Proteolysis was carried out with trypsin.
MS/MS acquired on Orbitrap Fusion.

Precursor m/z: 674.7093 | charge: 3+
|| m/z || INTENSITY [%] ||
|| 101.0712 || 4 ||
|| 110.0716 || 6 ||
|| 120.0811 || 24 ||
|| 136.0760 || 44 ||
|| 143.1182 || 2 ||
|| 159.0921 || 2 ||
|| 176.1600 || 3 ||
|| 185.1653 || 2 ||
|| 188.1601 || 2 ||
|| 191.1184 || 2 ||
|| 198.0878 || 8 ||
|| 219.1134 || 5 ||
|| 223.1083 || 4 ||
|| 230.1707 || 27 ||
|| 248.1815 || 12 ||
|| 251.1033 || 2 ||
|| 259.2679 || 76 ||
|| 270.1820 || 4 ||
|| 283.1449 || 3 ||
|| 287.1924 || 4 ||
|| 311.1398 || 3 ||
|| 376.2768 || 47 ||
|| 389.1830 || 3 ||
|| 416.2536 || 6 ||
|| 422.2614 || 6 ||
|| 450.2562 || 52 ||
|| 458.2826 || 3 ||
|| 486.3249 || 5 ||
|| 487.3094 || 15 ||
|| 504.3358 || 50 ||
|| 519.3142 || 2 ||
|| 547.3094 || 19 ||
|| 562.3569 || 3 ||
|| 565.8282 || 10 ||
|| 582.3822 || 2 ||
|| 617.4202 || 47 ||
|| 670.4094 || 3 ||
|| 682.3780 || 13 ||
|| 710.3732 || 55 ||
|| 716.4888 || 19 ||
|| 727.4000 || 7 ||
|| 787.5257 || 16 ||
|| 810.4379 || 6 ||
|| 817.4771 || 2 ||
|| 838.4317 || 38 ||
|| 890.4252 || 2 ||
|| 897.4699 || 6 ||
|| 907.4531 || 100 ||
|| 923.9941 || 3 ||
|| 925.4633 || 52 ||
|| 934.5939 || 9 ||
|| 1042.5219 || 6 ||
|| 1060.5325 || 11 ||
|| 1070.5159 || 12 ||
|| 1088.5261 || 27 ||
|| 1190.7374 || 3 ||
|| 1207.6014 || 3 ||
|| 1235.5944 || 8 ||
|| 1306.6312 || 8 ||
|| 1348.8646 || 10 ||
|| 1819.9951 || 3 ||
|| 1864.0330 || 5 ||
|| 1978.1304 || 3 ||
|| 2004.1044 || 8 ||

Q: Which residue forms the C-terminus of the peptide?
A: K (lysine).

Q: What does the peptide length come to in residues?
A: The peptide has 13 residues.

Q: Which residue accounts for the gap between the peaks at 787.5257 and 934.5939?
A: The peaks are 147.0682 apart, matching phenylalanine (F) with residue mass 147.0684.

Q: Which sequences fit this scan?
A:
  (+229.16)-GYPYQSYFAVLQK(+229.16) (confident)

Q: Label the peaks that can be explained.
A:
101.07: immonium Q
120.08: immonium F
136.08: immonium Y
191.12: internal FA-CO
219.11: internal FA
223.11: internal SY-CO
230.17: cleaved tag
251.10: internal SY
283.14: internal YF-CO
287.19: b1
311.14: internal YF
376.28: y1
389.18: internal PYQ
422.26: a2
450.26: b2
486.32: y2-H2O
487.31: y2-NH3
504.34: y2
519.31: a3
547.31: b3
617.42: y3
682.38: a4
710.37: b4
716.49: y4
787.53: y5
810.44: a5
838.43: b5
897.47: a6
907.45: b6-H2O
925.46: b6
934.59: y6
1060.53: a7
1070.52: b7-H2O
1088.53: b7
1207.60: a8
1235.59: b8
1306.63: b9